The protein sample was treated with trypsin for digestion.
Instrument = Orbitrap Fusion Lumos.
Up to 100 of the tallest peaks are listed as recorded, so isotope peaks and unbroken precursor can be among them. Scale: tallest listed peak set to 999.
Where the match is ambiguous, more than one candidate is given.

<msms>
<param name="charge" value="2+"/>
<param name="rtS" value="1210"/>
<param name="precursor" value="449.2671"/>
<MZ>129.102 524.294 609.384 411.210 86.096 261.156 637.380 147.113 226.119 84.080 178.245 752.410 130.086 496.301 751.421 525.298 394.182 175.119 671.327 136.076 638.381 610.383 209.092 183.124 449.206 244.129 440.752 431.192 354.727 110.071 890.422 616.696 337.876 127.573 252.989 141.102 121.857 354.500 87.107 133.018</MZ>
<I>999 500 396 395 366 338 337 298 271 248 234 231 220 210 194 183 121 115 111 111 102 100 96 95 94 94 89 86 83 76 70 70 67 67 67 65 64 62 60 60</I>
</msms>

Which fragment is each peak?
84.080 [K-NH3 immonium], 86.096 [L/I immonium], 129.102 [y1-H2O], 130.086 [y1-NH3], 147.113 [y1], 183.124 [b1], 244.129 [y2-NH3], 261.156 [y2], 394.182 [b3-NH3], 411.210 [b3], 440.752 [parent-NH3(2+)], 496.301 [a4], 524.294 [b4], 525.298 [b4 iso1], 609.384 [a5], 610.383 [a5 iso1], 637.380 [b5], 638.381 [b5 iso1], 751.421 [b6]

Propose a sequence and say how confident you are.
(+26.02)-RNNLINK, probability 85%